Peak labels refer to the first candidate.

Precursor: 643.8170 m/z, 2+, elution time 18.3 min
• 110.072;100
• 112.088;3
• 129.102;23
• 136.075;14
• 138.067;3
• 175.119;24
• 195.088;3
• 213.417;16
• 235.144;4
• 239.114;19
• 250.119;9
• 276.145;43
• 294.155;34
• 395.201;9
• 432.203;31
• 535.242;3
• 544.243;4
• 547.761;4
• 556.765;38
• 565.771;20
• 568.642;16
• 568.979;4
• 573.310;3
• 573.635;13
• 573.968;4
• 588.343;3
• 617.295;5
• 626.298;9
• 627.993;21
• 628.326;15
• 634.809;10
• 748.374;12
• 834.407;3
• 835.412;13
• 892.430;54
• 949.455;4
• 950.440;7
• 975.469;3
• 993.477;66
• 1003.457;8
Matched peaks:
- y1 +R, 175.119
- y6, 588.343
- y7 +C[Carbamidomethyl], 748.374
- y8 +S, 835.412
- y9 +G, 892.430
- y10 +T, 993.477
- y11 2+ +H, 565.771
- b3 +GVH, 294.155
- b4 +T, 395.201
- b12 2+, 556.765
- y10-H2O, 975.469
- b3-H2O, 276.145
- b12-H2O 2+, 547.761
- a2, 129.102
- prec-H2O 2+, 634.809
- int(HT), 239.114
- Imm-H, 110.072
- Imm-R-NH3, 112.088
Interpretation: GVHTGSC[Carbamidomethyl]GAATLR [0.99]
Formula: C51H87N19O18S
Error: -0.2 ppm
Intensity explained: 71%
Cleavages seen: 7 of 12
From protein: (S)-3-amino-2-methylpropionate transaminase (DPMN_032975, A0A9D4RIS5)
Measured neutral mass: 1285.619 Da
Order taken from the database: G1-V2, G8-L12

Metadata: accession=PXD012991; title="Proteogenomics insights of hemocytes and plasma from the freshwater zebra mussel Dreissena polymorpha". Derived from Dreissena polymorpha. The peptides come from proteins digested with trypsin. Measurements were performed with Q Exactive as the instrument.